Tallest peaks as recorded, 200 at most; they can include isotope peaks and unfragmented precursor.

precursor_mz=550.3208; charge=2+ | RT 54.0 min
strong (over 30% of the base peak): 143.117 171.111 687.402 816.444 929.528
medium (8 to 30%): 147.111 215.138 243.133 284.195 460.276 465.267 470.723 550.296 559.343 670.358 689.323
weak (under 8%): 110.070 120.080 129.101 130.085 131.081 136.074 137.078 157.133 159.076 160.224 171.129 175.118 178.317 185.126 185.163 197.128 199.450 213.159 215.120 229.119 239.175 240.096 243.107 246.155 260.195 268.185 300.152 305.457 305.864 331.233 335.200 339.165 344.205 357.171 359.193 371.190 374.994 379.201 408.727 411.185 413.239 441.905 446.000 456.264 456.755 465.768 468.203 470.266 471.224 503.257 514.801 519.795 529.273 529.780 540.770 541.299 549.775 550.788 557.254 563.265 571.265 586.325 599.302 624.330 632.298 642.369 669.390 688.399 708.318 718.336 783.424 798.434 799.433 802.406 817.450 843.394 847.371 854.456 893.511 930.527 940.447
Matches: {"AVLEQVEALK": 0.99}
PTMs: none; Theoretical neutral mass: 1098.6285 Da; Backbone bonds with an ion: 9 of 9; Measured neutral mass: 1098.627 Da
What each peak is: 147.11 (y1+ +K), 260.20 (y2+ +L), 331.23 (y3+ +A), 460.28 (y4+ +E), 559.34 (y5+ +V), 687.40 (y6+ +Q), 344.21 (y6++), 816.44 (y7+ +E), 408.73 (y7++), 929.53 (y8+ +L), 465.27 (y8++), 514.80 (y9++ +V), 171.11 (b2+ +AV), 284.20 (b3+ +L), 413.24 (b4+ +E), 541.30 (b5+ +Q), 129.10 (y1-H2O+), 130.09 (y1-NH3+), 669.39 (y6-H2O+), 335.20 (y6-H2O++), 798.43 (y7-H2O+), 456.26 (y8-H2O++), 456.76 (y8-NH3++), 143.12 (a2+), 185.16 (internal-VL-CO), 213.16 (internal-VL), 215.14 (internal-LE-CO), 229.12 (internal-VE), 243.13 (internal-LE), 300.15 (internal-VEA), 371.19 (internal-LEQ), 465.77 (y8++ isotope), 688.40 (y6+ isotope), 799.43 (y7-H2O+ isotope), 817.45 (y7+ isotope), 930.53 (y8+ isotope)

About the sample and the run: The study's record names Yarrowia lipolytica and Rhodotorula toruloides. Conditions of this sample: strain: IFO0880; material: cells; method: label-free data-dependent acquisition, Orbitrap Fusion Lumos. The digestion used trypsin. MS2 fragmentation method: HCD.